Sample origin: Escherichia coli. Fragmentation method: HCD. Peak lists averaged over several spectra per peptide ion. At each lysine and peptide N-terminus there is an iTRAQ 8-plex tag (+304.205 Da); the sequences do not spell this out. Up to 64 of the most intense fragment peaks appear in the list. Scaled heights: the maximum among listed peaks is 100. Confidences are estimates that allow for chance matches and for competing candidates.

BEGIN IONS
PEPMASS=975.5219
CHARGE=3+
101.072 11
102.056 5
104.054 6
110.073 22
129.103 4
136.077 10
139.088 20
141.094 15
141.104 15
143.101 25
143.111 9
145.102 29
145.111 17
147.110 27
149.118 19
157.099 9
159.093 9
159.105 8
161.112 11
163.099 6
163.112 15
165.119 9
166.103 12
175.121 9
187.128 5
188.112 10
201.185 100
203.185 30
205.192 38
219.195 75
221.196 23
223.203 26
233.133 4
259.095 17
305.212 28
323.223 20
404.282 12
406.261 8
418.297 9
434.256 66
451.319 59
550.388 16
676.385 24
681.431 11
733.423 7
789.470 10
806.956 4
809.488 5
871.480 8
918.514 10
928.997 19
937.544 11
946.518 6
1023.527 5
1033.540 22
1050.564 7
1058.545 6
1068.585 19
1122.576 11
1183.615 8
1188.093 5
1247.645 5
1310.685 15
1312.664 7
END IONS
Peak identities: 101.072 is imm Q, 102.056 is imm E, 104.054 is imm M, 305.212 is intact tag, 406.261 is a1, 434.256 is b1, 451.319 is y1, 550.388 is y2, 676.385 is b3, 681.431 is y3, 733.423 is b7^2, 789.470 is b4, 806.956 is b8^2, 809.488 is y4, 871.480 is b9^2, 918.514 is b5, 928.997 is b10^2, 937.544 is y6, 946.518 is y11^2, 1033.540 is b6, 1058.545 is b13^2, 1068.585 is y7, 1122.576 is b14^2, 1183.615 is y8, 1188.093 is b15^2, 1312.664 is y9
First choice: EIELEDKFEN[Deamidated]MGAQMVK (prob. 99%)
PTMs: deamidation on N10; Elemental formula: C107[13C]21H210N29[15N]3O40S2; Theoretical neutral mass: 2923.5439 Da; Explained intensity: 36%; Cleavages seen: 14 of 16; Stretches of unproven order: I2-E3, G12-A13